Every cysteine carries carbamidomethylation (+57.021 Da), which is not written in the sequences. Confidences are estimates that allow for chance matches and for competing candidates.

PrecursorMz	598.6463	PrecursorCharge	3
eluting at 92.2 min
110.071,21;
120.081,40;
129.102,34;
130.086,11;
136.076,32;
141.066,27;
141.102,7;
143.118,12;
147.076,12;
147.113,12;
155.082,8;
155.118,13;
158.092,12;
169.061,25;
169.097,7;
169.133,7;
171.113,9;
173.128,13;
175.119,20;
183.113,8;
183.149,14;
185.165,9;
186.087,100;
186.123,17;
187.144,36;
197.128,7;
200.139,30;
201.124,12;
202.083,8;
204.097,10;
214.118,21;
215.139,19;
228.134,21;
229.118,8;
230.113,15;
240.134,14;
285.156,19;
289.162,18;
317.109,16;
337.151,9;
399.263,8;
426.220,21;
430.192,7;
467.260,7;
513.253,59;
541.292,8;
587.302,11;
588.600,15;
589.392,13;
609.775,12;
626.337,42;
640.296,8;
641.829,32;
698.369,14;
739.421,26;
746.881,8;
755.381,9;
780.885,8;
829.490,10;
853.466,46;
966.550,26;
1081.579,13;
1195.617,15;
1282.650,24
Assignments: b2 = 186.09 | y5 = 513.25 | y8 = 853.47 | y6 = 626.34 | y12^2+ = 641.83 | int(NL-CO) = 200.14 | y9 = 966.55 | y7 = 739.42 | b2-NH3 = 169.06 | y12 = 1282.65 | H immonium = 110.07 | int(NV) = 214.12 | int(NL) = 228.13 | y4 = 426.22 | y1 = 175.12 | b3 = 285.16 | y3 = 289.16 | int(NV-CO) = 186.12 | int(SND) = 317.11 | y11 = 1195.62 | y13^2+ = 698.37 | y10 = 1081.58 | int(LS-CO) = 173.13 | int(LS) = 201.12 | a2 = 158.09 | int(LS-H2O) = 183.11 | y10^2+ = 541.29 | int(DL) = 229.12 | y14-NH3^2+ = 746.88 | int(SN) = 202.08 | int(LSND) = 430.19
What it could be:
  ANVNLSNDLNLLSHGGR, 99%
Calculated monoisotopic mass: 1792.9180 Da; Precursor mass error: -0.5 ppm; Share of listed intensity explained: 60%; Bond coverage: 14 of 16; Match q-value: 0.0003; Cleavage: one end was not made by the enzyme; Order not shown by the fragments: A1-N2

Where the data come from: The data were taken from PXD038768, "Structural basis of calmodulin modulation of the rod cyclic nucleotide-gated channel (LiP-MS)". Taxon: Bos taurus. Limited proteolysis coupled to mass spectrometry (LiP-MS) was used to map structural changes in the rod cyclic nucleotide-gated channel when it binds calmodulin, directly in native bovine rod outer segment membranes. Membrane suspensions were incubated with increasing amounts of calmodulin (0-3 ug) and briefly digested with proteinase K (LiP), or mock-treated with water as trypsin-only controls, in quadruplicates. Experimental condition: material: rod outer segment membranes. Digestion: trypsin. How were the spectra acquired? On Orbitrap Exploris 480, using HCD.